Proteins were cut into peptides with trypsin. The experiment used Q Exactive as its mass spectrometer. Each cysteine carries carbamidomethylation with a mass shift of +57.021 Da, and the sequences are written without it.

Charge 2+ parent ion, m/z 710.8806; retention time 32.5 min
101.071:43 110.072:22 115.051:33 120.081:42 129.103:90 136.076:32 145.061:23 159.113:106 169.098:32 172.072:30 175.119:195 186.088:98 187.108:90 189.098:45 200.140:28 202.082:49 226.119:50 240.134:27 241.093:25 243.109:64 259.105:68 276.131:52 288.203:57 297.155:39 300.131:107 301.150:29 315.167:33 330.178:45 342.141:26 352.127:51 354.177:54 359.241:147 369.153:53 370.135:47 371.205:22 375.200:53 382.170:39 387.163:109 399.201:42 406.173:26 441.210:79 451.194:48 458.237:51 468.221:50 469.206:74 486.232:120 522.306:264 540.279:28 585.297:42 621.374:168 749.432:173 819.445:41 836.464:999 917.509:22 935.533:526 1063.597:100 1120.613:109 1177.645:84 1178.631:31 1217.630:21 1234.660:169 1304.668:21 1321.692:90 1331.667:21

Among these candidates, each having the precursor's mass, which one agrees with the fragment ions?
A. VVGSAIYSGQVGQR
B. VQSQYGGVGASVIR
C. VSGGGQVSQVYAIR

(C)
Matching the b and y ions to the spectrum gives 2 for A, 4 for B and 17 for C.

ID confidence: 0.99
Fragment ions: 175.12 is y1+; 288.20 is y2+; 359.24 is y3+; 522.31 is y4+; 621.37 is y5+; 749.43 is y6+; 836.46 is y7+; 935.53 is y8+; 1063.60 is y9+; 1120.61 is y10+; 1177.65 is y11+; 1234.66 is y12+; 1321.69 is y13+; 187.11 is b2+; 301.15 is b4+; 486.23 is b6+; 585.30 is b7+; 819.45 is y7-NH3+; 1217.63 is y12-NH3+; 1304.67 is y13-NH3+; 169.10 is b2-H2O+; 226.12 is b3-H2O+; 468.22 is b6-H2O+; 469.21 is b6-NH3+; 159.11 is a2+; 458.24 is a6+; 115.05 is internal-GG; 145.06 is internal-SG; 172.07 is internal-GGG; 186.09 is internal-GQ; 202.08 is internal-SGG; 243.11 is internal-GGQ; 259.11 is internal-SGGG; 297.16 is internal-QVS-H2O; 300.13 is internal-GGGQ; 315.17 is internal-QVS; 101.07 is Imm-Q; 136.08 is Imm-Y